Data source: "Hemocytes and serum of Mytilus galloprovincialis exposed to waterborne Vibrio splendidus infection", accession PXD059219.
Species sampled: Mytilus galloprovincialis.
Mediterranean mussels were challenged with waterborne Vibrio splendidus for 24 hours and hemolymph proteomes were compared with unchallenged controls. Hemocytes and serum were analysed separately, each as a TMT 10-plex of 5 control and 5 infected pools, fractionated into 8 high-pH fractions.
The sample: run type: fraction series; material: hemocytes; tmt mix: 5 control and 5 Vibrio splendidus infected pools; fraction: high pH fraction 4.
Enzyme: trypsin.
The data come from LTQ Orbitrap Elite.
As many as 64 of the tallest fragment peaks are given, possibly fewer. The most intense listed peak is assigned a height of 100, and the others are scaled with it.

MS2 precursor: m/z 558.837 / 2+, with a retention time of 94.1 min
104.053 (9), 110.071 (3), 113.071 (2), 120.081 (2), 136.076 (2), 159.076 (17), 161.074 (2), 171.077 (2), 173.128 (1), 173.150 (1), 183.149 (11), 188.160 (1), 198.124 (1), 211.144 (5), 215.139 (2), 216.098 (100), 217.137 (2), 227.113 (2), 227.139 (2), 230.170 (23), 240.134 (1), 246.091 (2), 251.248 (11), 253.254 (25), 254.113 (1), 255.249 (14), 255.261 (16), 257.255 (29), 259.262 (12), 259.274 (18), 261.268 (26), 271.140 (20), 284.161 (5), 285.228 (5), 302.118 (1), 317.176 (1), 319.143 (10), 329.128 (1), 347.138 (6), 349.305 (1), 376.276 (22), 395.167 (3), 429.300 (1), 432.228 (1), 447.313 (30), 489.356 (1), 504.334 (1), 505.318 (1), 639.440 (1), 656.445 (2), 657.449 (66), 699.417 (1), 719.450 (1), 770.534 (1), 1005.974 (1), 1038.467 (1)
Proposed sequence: TGGMIPLAK[TMT6plex] - 0.99
PTMs: a TMT 6/10/11-plex tag on K9
Calculated mass: 1115.6576 Da
Matched intensity: 57%
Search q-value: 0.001
Neutral mass: 1115.659 Da
Stretches of unproven order: T1-G2, P6-L7
Annotated peaks: imm(M) at 104.053; b2 at 159.076; int(IP-CO) at 183.149; int(IP) at 211.144; b3 at 216.098; intact tag at 230.170; int(GGM) at 246.091; a4 at 319.143; b4-H2O at 329.128; b4 at 347.138; y1 at 376.276; y2-H2O at 429.300; y2 at 447.313; y4-H2O at 639.440; y4 at 657.449; y5 at 770.534